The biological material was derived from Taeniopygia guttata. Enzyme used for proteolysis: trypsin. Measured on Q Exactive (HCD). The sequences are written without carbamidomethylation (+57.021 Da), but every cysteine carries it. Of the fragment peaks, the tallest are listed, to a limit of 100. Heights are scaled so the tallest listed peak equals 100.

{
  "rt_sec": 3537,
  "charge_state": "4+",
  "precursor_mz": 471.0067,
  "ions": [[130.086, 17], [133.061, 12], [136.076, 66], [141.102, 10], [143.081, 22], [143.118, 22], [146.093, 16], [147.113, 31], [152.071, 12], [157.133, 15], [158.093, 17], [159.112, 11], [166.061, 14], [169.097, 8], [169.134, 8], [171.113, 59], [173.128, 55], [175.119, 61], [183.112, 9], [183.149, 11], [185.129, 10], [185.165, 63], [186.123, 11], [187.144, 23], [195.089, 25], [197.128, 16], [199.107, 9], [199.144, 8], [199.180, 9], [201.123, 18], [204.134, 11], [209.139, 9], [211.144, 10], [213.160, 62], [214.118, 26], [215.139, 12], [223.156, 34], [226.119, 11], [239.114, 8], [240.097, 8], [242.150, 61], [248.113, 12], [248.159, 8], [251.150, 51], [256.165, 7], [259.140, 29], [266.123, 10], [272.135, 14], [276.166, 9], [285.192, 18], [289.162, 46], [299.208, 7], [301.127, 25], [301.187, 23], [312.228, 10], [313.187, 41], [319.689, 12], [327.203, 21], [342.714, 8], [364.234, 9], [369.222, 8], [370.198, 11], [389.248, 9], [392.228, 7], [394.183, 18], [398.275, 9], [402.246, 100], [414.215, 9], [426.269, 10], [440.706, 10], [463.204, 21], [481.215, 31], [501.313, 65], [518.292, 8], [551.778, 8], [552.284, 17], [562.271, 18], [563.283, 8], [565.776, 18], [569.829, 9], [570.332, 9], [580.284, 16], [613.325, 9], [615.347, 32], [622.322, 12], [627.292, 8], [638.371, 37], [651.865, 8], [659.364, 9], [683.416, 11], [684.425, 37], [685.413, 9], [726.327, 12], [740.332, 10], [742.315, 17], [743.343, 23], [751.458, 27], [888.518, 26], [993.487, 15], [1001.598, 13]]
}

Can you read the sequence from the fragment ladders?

The precursor ion at m/z 471.0067 carries charge 4+, so its neutral mass is 1879.998 Da.

y series | from C-terminus | start H2O + H+ (19.018):
y1 175.119: +156.101 = R
y(n) 289.162: +114.043 = tentatively N, or G + G
y(n) 402.246: +113.084 = L/I
y(n) 501.313: +99.067 = V
y(n) 638.371: +137.058 = H
y(n) 751.458: +113.087 = L/I
y(n) 888.518: +137.060 = H
y(n) 1001.598: +113.080 = L/I
From the final y ion to the whole peptide (MH+): 879.41 = an unresolved gap

The b series goes from the N-terminus, and its starting value is a proton (1.007):
b2 195.089: +194.082 = maybe G + H; order not shown
b3 266.123: +71.034 = A
b4 394.183: +128.060 = Q
b5 481.215: +87.032 = S
b6 580.284: +99.069 = V
b7 743.343: +163.059 = Y
b9 993.487: +250.144 = maybe H + L/I; order not shown

Across the two ladders, b 743.343 to the complement of y 1001.598: 137.07 = H

These steps get as far as [194.082 Da]AQSVYHLHLHVL[114.043 Da]R, leaving the gaps open. Each L may be isoleucine.

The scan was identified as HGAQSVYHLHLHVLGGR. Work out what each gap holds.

The gap of 194.082 is HG, calculated 194.080.
The gap of 114.043 is GG, calculated 114.043.
Peptide mass: 1879.992 Da (calculated).

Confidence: 99%
Identified fragments: 136.076 = Y immonium; 158.093 = y1-NH3; 175.119 = y1; 195.089 = b2; 248.113 = b3-H2O; 266.123 = b3; 272.135 = y3-NH3; 289.162 = y3; 319.689 = y6^2; 327.203 = int VLGG; 364.234 = int LHL; 394.183 = b4; 402.246 = y4; 414.215 = int YHL; 440.706 = b8^2; 463.204 = b5-H2O; 481.215 = b5; 501.313 = y5; 552.284 = a6; 562.271 = b6-H2O; 565.776 = b10^2; 569.829 = y10^2; 570.332 = y10^2 13C; 580.284 = b6; 622.322 = b11^2; 638.371 = y6; 726.327 = b7-NH3; 743.343 = b7; 751.458 = y7; 888.518 = y8; 993.487 = b9; 1001.598 = y9